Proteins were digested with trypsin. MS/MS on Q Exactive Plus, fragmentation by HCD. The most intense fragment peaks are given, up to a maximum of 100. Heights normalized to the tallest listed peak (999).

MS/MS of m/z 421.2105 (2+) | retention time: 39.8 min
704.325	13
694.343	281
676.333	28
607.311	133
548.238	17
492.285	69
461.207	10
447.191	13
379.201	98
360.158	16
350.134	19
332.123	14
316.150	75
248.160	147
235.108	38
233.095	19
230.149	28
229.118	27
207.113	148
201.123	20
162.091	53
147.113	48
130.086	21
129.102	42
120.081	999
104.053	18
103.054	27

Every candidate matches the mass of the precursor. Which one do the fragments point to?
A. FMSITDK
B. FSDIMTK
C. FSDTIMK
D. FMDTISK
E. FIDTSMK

B, FSDIMTK.

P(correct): 99%
Labelled peaks: 104.053 is M immonium | 120.081 is F immonium | 129.102 is y1-H2O | 130.086 is y1-NH3 | 147.113 is y1 | 201.123 is int(DI-CO) | 207.113 is a2 | 229.118 is int(DI) | 230.149 is y2-H2O | 233.095 is int(MT) | 235.108 is b2 | 248.160 is y2 | 316.150 is int(SDI) | 332.123 is b3-H2O | 350.134 is b3 | 360.158 is int(DIM) | 379.201 is y3 | 447.191 is int(SDIM) | 461.207 is int(DIMT) | 492.285 is y4 | 607.311 is y5 | 676.333 is y6-H2O | 694.343 is y6